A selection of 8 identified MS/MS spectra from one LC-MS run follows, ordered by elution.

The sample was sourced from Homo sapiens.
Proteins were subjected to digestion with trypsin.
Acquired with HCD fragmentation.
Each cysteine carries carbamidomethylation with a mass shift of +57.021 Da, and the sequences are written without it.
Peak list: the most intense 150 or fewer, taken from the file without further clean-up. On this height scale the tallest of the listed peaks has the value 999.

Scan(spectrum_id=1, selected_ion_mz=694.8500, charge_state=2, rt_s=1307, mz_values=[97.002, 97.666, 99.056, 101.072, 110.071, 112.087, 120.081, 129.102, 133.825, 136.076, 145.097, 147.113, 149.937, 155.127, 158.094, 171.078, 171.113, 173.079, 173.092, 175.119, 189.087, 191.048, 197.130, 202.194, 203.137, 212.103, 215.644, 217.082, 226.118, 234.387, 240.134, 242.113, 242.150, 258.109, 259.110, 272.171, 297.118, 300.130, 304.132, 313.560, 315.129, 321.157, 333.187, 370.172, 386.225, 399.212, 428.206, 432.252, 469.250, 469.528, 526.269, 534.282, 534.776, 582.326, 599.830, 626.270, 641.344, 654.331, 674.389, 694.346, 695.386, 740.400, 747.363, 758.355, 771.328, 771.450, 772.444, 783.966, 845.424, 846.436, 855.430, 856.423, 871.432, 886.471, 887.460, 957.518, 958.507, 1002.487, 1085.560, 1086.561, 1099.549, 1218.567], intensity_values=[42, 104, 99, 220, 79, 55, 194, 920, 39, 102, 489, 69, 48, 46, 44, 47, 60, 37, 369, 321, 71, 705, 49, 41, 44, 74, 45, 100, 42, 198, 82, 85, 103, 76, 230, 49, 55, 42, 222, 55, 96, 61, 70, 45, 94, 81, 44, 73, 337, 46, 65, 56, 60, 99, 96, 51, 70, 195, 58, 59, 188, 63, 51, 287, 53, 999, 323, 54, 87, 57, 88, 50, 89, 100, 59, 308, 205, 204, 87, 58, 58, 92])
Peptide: [+43.0058]-M[+15.9949]LQADPNKVSAR
Certainty: secure, 99%
PTMs: carbamylation on the N-terminus and oxidation on M1 | Molecular formula: C56H97N19O20S | Organism: Homo sapiens
Interpreted peaks: 175.119 -> y1; 333.187 -> y3; 432.252 -> y4; 674.389 -> y6; 771.450 -> y7; 386.225 -> y7++; 886.471 -> y8; 957.518 -> y9; 1085.560 -> y10; 599.830 -> y11++; 191.048 -> b1; 304.132 -> b2; 158.094 -> y1-NH3; 534.282 -> y10-H2O++; 534.776 -> y10-NH3++; 240.134 -> b2-CH4SO; 315.129 -> int(QAD); 101.072 -> imm. Q; 112.087 -> imm. R-NH3; 1086.561 -> y10 isotope

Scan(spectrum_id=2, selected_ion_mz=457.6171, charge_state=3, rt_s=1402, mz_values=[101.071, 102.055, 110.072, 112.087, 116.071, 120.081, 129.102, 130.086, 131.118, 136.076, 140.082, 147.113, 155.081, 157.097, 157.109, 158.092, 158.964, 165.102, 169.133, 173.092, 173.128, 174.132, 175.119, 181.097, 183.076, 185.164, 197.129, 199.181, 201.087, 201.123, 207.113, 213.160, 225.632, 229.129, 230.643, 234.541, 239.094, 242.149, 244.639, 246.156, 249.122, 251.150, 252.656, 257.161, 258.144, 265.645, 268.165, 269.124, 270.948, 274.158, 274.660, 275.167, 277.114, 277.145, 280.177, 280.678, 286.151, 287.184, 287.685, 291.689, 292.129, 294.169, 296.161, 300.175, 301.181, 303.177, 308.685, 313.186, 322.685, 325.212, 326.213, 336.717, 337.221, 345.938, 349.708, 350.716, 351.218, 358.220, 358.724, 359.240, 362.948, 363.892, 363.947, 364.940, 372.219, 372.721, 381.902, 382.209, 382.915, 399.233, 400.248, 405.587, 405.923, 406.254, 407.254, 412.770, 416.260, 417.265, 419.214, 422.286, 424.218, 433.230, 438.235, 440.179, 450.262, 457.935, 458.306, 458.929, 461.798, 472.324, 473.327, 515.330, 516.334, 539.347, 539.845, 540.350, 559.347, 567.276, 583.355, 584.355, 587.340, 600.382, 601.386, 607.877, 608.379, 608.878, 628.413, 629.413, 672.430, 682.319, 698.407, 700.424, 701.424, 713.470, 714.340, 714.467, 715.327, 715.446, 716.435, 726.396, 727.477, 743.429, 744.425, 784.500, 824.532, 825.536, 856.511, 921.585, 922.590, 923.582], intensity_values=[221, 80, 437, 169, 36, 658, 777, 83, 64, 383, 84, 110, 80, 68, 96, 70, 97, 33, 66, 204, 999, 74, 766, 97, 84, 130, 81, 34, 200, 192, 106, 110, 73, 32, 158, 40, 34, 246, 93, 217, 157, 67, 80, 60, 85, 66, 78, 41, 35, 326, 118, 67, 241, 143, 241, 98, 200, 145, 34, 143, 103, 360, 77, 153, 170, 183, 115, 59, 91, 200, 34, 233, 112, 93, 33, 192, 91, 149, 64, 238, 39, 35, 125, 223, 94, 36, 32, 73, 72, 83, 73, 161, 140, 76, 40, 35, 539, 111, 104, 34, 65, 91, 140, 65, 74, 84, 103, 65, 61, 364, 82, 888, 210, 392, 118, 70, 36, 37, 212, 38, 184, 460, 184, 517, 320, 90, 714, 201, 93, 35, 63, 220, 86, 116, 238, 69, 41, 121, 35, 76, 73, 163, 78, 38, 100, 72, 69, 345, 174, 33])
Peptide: [+43.0058]-LHRPPVIVLQR
Certainty: secure, 99%
PTMs: carbamylation on the N-terminus | Molecular formula: C62H107N21O14 | Organism: Homo sapiens
Interpreted peaks: 175.119 -> y1; 303.177 -> y2; 416.260 -> y3; 515.330 -> y4; 628.413 -> y5; 727.477 -> y6; 824.532 -> y7; 412.770 -> y7++; 921.585 -> y8; 539.347 -> y9++; 607.877 -> y10++; 405.587 -> y10+++; 157.097 -> b1; 225.632 -> b3++; 274.158 -> b4++; 322.685 -> b5++; 743.429 -> b6; 372.219 -> b6++; 856.511 -> b7; 157.109 -> y1-H2O; 158.092 -> y1-NH3; 286.151 -> y2-NH3; 399.233 -> y3-NH3; 433.230 -> b3-NH3; 265.645 -> b4-NH3++; 726.396 -> b6-NH3; 129.102 -> a1; 101.071 -> imm. Q; 110.072 -> imm. H; 112.087 -> imm. R-NH3; 274.660 -> b4++ isotope; 372.721 -> b6++ isotope; 405.923 -> y10+++ isotope; 406.254 -> y10+++ 2nd isotope; 417.265 -> y3 isotope; 516.334 -> y4 isotope; 539.845 -> y9++ isotope; 540.350 -> y9++ 2nd isotope; 608.379 -> y10++ isotope; 608.878 -> y10++ 2nd isotope; 629.413 -> y5 isotope; 825.536 -> y7 isotope; 922.590 -> y8 isotope

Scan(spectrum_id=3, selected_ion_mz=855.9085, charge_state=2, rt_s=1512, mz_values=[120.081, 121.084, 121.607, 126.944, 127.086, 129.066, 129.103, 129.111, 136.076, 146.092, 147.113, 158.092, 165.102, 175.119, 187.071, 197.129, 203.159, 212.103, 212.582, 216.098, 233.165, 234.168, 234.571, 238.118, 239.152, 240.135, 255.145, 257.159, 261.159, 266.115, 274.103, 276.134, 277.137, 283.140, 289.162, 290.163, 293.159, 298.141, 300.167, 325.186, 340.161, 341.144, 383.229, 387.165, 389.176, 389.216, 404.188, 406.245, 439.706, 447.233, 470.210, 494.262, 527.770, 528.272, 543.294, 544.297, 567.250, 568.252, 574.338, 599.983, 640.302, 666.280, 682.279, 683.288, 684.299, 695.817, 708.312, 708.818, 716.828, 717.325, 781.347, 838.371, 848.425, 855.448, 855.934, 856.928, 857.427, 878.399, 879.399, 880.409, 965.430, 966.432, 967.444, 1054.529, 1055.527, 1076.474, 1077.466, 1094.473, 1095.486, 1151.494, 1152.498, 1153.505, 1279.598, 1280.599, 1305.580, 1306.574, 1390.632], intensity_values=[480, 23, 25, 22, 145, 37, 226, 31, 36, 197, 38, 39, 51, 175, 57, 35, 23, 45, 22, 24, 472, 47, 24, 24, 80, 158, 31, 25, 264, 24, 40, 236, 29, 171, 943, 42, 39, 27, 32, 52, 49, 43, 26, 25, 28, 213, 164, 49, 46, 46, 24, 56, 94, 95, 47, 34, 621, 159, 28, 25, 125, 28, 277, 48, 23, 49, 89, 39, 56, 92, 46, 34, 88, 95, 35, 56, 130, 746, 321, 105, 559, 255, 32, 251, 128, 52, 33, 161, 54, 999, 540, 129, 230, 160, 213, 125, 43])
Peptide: [+43.0058]-IFQKGESPVDYDGGR
Certainty: secure, 99%
PTMs: carbamylation on the N-terminus | Molecular formula: C74H111N21O26 | Organism: Homo sapiens
Interpreted peaks: 175.119 -> y1; 289.162 -> y3; 404.188 -> y4; 567.250 -> y5; 682.279 -> y6; 781.347 -> y7; 878.399 -> y8; 439.706 -> y8++; 965.430 -> y9; 1094.473 -> y10; 1151.494 -> y11; 1279.598 -> y12; 640.302 -> y12++; 158.092 -> y1-NH3; 387.165 -> y4-NH3; 1390.632 -> y13-NH3; 695.817 -> y13-NH3++; 543.294 -> b4-NH3; 129.103 -> a1; 187.071 -> int(GE); 197.129 -> int(PV); 257.159 -> int(QK); 274.103 -> int(GES); 276.134 -> int(FQ); 120.081 -> imm. F; 136.076 -> imm. Y; 121.084 -> imm. F isotope; 277.137 -> int(FQ) isotope; 290.163 -> y3 isotope; 544.297 -> b4-NH3 isotope; 568.252 -> y5 isotope; 683.288 -> y6 isotope; 879.399 -> y8 isotope; 880.409 -> y8 2nd isotope; 966.432 -> y9 isotope; 1095.486 -> y10 isotope; 1152.498 -> y11 isotope; 1153.505 -> y11 2nd isotope; 1280.599 -> y12 isotope

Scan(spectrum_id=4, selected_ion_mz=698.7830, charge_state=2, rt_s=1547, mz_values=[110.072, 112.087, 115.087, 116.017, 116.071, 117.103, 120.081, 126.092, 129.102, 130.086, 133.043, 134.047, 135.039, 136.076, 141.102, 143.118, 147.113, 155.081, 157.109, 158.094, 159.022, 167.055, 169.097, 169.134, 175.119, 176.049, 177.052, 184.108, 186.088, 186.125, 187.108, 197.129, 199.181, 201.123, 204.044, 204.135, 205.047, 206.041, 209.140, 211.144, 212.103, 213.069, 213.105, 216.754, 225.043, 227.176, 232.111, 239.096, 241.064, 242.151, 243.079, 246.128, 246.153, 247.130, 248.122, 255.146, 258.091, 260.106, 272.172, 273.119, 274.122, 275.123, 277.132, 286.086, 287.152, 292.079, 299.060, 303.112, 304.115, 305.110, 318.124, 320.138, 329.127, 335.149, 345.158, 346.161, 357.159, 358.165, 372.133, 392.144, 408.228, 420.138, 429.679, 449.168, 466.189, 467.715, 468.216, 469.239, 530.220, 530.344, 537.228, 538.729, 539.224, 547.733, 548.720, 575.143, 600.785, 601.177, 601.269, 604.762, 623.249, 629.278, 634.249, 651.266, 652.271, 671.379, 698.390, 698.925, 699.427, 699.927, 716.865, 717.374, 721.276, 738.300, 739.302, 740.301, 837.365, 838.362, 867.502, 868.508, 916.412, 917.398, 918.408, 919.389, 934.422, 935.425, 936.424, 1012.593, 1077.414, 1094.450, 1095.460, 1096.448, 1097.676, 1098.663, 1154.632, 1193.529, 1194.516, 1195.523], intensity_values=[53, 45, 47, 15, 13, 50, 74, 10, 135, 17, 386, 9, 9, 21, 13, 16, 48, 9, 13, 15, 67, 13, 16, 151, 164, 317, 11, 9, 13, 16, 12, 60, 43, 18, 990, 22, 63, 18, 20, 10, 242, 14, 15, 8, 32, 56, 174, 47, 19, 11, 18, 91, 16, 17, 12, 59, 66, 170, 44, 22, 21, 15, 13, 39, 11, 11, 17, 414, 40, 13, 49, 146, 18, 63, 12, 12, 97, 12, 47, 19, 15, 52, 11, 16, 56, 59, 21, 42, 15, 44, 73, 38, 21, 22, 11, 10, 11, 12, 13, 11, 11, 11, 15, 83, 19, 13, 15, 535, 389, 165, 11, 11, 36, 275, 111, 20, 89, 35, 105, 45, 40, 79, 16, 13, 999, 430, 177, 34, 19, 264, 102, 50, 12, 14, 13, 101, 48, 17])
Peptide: [+43.0058]-CVCPVSNAMCR
Certainty: secure, 99%
PTMs: carbamylation on the N-terminus | Molecular formula: C52H89N19O18S4 | Organism: Homo sapiens
Interpreted peaks: 175.119 -> y1; 335.149 -> y2; 466.189 -> y3; 537.228 -> y4; 651.266 -> y5; 738.300 -> y6; 837.365 -> y7; 934.422 -> y8; 467.715 -> y8++; 1094.450 -> y9; 547.733 -> y9++; 1193.529 -> y10; 204.044 -> b1; 303.112 -> b2; 157.109 -> y1-H2O; 158.094 -> y1-NH3; 318.124 -> y2-NH3; 449.168 -> y3-NH3; 634.249 -> y5-NH3; 721.276 -> y6-NH3; 916.412 -> y8-H2O; 917.398 -> y8-NH3; 1077.414 -> y9-NH3; 538.729 -> y9-H2O++; 176.049 -> a1; 169.097 -> int(VS-H2O); 169.134 -> int(PV-CO); 186.088 -> int(NA); 187.108 -> int(VS); 197.129 -> int(PV); 232.111 -> int(VC-CO); 258.091 -> int(CP); 260.106 -> int(VC); 273.119 -> int(SNA); 292.079 -> int(MC); 357.159 -> int(VCP); 469.239 -> int(PVSNA); 112.087 -> imm. R-NH3; 133.043 -> imm. C(cam); 134.047 -> imm. C(cam) isotope; 177.052 -> a1 isotope; 205.047 -> b1 isotope; 304.115 -> b2 isotope; 358.165 -> int(VCP) isotope; 468.216 -> y8++ isotope; 652.271 -> y5 isotope; 739.302 -> y6 isotope; 740.301 -> y6 2nd isotope; 838.362 -> y7 isotope; 918.408 -> y8-NH3 isotope; 935.425 -> y8 isotope; 936.424 -> y8 2nd isotope; 1095.460 -> y9 isotope

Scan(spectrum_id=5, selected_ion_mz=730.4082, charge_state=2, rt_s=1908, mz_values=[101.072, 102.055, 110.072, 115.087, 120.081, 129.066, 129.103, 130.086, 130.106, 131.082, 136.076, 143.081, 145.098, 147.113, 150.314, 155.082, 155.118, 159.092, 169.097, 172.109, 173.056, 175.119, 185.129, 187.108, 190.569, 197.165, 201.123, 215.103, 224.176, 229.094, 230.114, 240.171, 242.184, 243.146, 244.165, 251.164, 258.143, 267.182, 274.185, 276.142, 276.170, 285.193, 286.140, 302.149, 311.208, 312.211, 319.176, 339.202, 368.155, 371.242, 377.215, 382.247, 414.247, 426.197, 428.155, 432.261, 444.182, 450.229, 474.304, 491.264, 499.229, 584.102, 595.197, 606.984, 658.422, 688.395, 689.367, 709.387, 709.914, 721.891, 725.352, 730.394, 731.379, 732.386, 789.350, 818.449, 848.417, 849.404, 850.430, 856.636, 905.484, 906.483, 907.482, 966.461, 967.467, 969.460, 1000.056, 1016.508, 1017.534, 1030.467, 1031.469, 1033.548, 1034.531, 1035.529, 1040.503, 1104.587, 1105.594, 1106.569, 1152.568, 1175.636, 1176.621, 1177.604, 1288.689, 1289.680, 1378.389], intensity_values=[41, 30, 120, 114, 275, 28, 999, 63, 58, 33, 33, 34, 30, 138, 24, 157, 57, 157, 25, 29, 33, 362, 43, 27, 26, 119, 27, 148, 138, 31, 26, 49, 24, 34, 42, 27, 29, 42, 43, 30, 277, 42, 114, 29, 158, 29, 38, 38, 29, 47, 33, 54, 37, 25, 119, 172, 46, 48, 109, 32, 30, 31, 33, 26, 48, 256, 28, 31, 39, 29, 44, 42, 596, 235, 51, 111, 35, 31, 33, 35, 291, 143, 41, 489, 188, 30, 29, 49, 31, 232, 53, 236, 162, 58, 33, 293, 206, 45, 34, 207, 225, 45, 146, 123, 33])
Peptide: [+43.0058]-KLAAQSCALSLVR
Certainty: secure, 99%
PTMs: carbamylation on the N-terminus | Molecular formula: C61H110N20O19S | Organism: Homo sapiens
Interpreted peaks: 175.119 -> y1; 274.185 -> y2; 474.304 -> y4; 658.422 -> y6; 818.449 -> y7; 905.484 -> y8; 1033.548 -> y9; 1104.587 -> y10; 1175.636 -> y11; 1288.689 -> y12; 172.109 -> b1; 285.193 -> b2; 1016.508 -> y9-NH3; 267.182 -> b2-H2O; 339.202 -> b3-NH3; 721.891 -> precursor-NH3++; 101.072 -> imm. Q; 906.483 -> y8 isotope; 907.482 -> y8 2nd isotope; 1105.594 -> y10 isotope

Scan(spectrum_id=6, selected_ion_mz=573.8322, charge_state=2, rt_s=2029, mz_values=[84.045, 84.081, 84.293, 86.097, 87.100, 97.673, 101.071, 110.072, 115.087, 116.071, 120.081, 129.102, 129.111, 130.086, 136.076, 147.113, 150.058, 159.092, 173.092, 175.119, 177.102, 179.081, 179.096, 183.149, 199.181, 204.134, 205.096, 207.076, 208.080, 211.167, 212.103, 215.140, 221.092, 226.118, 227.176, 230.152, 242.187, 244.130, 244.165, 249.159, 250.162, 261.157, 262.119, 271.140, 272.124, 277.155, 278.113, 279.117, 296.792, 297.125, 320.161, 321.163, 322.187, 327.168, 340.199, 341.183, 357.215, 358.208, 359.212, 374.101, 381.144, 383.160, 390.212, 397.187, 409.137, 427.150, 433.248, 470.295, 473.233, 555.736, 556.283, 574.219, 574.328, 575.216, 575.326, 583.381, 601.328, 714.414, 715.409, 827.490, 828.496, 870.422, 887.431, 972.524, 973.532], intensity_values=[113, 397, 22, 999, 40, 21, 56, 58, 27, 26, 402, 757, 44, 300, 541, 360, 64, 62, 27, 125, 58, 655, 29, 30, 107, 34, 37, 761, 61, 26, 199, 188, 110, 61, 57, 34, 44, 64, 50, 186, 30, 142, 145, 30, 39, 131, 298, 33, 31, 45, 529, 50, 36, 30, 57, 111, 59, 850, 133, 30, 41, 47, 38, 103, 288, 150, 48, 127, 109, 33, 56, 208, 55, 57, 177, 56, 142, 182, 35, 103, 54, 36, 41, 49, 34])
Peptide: [+43.0058]-YLILKDPNK
Certainty: secure, 99%
PTMs: carbamylation on the N-terminus | Molecular formula: C53H87N13O15 | Organism: Homo sapiens
Interpreted peaks: 147.113 -> y1; 261.157 -> y2; 358.208 -> y3; 473.233 -> y4; 601.328 -> y5; 714.414 -> y6; 827.490 -> y7; 207.076 -> b1; 320.161 -> b2; 433.248 -> b3; 129.102 -> y1-H2O; 130.086 -> y1-NH3; 244.130 -> y2-NH3; 340.199 -> y3-H2O; 341.183 -> y3-NH3; 179.081 -> a1; 199.181 -> int(LI-CO); 212.103 -> int(PN); 227.176 -> int(LI); 242.187 -> int(LK); 357.215 -> int(LKD); 470.295 -> int(ILKD); 84.081 -> imm. K-NH3; 86.097 -> imm. L/I; 136.076 -> imm. Y; 87.100 -> imm. L/I isotope; 208.080 -> b1 isotope; 321.163 -> b2 isotope; 359.212 -> y3 isotope; 828.496 -> y7 isotope

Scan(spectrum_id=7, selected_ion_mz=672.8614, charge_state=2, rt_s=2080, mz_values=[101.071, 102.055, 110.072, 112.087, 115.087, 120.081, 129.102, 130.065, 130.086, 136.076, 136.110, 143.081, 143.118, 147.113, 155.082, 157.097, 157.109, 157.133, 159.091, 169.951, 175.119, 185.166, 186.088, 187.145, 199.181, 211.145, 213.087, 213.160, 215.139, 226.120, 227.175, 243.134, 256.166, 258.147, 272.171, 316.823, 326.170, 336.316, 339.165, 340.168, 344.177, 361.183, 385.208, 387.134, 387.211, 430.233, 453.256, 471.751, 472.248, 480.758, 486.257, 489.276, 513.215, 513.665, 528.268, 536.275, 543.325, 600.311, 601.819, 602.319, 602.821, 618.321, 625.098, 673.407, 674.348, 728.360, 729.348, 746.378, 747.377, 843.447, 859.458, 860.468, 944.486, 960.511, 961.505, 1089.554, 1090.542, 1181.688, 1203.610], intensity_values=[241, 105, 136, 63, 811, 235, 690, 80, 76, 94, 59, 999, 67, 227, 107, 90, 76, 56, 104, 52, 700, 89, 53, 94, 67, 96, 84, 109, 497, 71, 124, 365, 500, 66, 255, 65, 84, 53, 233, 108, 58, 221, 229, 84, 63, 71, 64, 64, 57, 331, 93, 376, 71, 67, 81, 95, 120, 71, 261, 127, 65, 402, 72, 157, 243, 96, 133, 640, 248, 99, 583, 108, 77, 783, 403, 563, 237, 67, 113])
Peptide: [+43.0058]-VLETLQEKGER
Certainty: secure, 99%
PTMs: carbamylation on the N-terminus | Molecular formula: C56H97N17O21 | Organism: Homo sapiens
Interpreted peaks: 175.119 -> y1; 361.183 -> y3; 489.276 -> y4; 618.321 -> y5; 746.378 -> y6; 859.458 -> y7; 430.233 -> y7++; 960.511 -> y8; 480.758 -> y8++; 1089.554 -> y9; 601.819 -> y10++; 143.081 -> b1; 256.166 -> b2; 385.208 -> b3; 486.257 -> b4; 157.109 -> y1-H2O; 600.311 -> y5-H2O; 728.360 -> y6-H2O; 729.348 -> y6-NH3; 471.751 -> y8-H2O++; 536.275 -> y9-H2O++; 115.087 -> a1; 187.145 -> int(TL-CO); 215.139 -> int(TL); 243.134 -> int(LE); 258.147 -> int(EK); 101.071 -> imm. Q; 102.055 -> imm. E; 112.087 -> imm. R-NH3; 472.248 -> y8-H2O++ isotope; 602.319 -> y10++ isotope; 602.821 -> y10++ 2nd isotope; 747.377 -> y6 isotope; 860.468 -> y7 isotope

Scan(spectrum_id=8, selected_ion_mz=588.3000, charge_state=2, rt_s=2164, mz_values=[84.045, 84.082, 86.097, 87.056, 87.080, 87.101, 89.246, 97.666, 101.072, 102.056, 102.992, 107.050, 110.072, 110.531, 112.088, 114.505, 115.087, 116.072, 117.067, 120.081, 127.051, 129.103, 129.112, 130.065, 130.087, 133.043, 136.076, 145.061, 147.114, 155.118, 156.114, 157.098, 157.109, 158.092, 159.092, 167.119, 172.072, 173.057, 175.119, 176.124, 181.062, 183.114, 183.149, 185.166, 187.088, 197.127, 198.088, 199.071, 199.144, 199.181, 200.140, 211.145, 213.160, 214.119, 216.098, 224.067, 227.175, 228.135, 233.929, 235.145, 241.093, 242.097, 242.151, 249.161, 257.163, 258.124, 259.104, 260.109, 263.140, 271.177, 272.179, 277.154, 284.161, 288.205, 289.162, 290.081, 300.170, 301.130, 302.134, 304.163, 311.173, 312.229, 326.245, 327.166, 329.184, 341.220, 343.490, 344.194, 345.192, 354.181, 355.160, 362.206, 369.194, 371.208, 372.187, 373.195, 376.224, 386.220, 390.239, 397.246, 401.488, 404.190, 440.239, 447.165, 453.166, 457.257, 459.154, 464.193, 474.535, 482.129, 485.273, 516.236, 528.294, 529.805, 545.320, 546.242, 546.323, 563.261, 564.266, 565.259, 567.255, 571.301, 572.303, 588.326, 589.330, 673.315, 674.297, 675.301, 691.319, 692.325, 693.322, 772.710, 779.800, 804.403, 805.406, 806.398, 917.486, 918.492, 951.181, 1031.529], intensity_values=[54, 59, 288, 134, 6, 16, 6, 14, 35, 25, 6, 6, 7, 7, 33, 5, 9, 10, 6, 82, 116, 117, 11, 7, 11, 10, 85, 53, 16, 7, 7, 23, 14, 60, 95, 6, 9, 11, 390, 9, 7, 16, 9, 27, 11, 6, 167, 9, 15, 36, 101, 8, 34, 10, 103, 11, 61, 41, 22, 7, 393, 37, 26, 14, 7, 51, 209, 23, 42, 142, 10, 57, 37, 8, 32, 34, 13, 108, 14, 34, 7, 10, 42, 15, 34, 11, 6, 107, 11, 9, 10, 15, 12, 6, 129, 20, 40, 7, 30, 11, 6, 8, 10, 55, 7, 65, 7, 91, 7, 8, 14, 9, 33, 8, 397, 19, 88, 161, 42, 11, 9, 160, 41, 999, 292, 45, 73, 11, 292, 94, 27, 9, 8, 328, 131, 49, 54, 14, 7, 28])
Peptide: [+43.0058]-TNLLQVCER
Certainty: probable, 90%
PTMs: carbamylation on the N-terminus | Molecular formula: C47H82N16O17S | Organism: Homo sapiens
Interpreted peaks: 175.119 -> y1; 304.163 -> y2; 464.193 -> y3; 563.261 -> y4; 691.319 -> y5; 804.403 -> y6; 917.486 -> y7; 1031.529 -> y8; 145.061 -> b1; 259.104 -> b2; 372.187 -> b3; 485.273 -> b4; 157.109 -> y1-H2O; 158.092 -> y1-NH3; 447.165 -> y3-NH3; 673.315 -> y5-H2O; 674.297 -> y5-NH3; 241.093 -> b2-H2O; 354.181 -> b3-H2O; 355.160 -> b3-NH3; 117.067 -> a1; 344.194 -> a3; 199.181 -> int(LL-CO); 200.140 -> int(NL-CO); 227.175 -> int(LL); 228.135 -> int(NL); 242.151 -> int(LQ); 260.109 -> int(VC); 290.081 -> int(CE); 341.220 -> int(NLL); 84.045 -> imm. E-H2O; 86.097 -> imm. L/I; 87.056 -> imm. N; 101.072 -> imm. Q; 102.056 -> imm. E; 112.088 -> imm. R-NH3; 129.112 -> imm. R; 133.043 -> imm. C(cam); 87.101 -> imm. L/I isotope; 176.124 -> y1 isotope; 242.097 -> b2-H2O isotope; 564.266 -> y4 isotope; 675.301 -> y5-NH3 isotope; 692.325 -> y5 isotope; 805.406 -> y6 isotope; 918.492 -> y7 isotope